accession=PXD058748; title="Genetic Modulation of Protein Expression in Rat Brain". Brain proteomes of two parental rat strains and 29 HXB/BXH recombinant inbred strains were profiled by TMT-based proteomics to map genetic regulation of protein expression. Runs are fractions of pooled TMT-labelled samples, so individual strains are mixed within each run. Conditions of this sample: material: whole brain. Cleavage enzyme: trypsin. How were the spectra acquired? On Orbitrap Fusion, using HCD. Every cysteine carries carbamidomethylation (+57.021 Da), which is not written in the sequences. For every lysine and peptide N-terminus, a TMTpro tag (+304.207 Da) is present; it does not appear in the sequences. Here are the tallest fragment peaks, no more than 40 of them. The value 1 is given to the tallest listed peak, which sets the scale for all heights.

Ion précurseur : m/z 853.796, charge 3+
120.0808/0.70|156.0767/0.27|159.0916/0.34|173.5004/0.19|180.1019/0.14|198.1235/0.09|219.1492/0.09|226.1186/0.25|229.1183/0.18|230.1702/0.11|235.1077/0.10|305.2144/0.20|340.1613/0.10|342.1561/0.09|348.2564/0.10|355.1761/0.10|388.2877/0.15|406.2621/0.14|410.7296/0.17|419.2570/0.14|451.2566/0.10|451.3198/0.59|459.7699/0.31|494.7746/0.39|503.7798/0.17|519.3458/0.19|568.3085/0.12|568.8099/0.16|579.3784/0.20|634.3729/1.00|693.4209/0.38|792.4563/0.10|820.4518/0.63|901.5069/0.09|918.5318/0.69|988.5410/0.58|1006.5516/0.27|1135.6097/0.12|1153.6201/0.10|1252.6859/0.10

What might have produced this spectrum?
{"TIDWVSFVEIM[Oxidation]PQNQK": "99%"}

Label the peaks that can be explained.
ion	m/z
y1	451.32
y2	579.38
y3	693.42
y5	918.53
y5²⁺	459.77
b1	406.26
b2	519.35
b3	634.37
b4	820.45
b6	1006.55
b7	1153.62
b8	1252.69
y5-NH3²⁺	451.26
b5-H2O	901.51
b6-H2O	988.54
b7-H2O	1135.61
a4	792.46
internal PQ-CO	198.12
internal PQ	226.12
internal ID	229.12
internal SF	235.11
internal PQN	340.16
immonium F	120.08
immonium W	159.09
tag ion	305.21

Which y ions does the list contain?
y1, y2, y3 and y5.

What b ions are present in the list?
b1, b2, b3, b4, b6, b7 and b8.

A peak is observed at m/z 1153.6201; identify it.
The signal at m/z 1153.6201 corresponds to b7, namely the first 7 residues (TIDWVSF), charge 1+.

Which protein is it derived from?
ATP synthase peripheral stalk subunit d, mitochondrial (Atp5pd, P31399), residues 10 to 25 (shared; other genes: 1).